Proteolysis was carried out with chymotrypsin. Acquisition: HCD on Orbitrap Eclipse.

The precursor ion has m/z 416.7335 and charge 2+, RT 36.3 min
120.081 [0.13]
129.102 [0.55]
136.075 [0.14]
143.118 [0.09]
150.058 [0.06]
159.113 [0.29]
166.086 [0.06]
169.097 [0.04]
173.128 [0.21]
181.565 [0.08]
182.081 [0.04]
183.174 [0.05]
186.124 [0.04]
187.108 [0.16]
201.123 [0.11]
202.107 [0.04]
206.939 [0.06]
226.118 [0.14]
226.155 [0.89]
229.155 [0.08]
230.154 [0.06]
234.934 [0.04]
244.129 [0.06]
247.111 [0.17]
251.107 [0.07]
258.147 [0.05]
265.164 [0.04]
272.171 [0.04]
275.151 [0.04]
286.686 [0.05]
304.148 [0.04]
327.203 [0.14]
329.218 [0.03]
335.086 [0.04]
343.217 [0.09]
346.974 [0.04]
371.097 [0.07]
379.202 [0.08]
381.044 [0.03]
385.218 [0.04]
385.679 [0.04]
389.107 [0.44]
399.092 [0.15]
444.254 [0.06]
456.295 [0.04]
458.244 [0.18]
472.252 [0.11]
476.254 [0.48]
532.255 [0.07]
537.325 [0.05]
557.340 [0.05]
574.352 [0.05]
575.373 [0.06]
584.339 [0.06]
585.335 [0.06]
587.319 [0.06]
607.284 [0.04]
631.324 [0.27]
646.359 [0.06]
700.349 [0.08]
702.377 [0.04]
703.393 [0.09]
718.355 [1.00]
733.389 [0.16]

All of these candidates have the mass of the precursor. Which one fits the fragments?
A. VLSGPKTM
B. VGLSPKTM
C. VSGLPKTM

C, namely VSGLPKTM. Matched b and y ions: 5 for A, 5 for B and 8 for C.

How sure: 99%
Peaks accounted for: 476.254 = y4, 159.113 = a2, 458.244 = y4-H2O, 187.108 = b2, 733.389 = y7, 327.203 = internal-PKT, 226.118 = b3-H2O, 379.202 = y3, 251.107 = y2, 646.359 = y6, 244.129 = b3, 150.058 = y1, 258.147 = internal-SGL, 169.097 = b2-H2O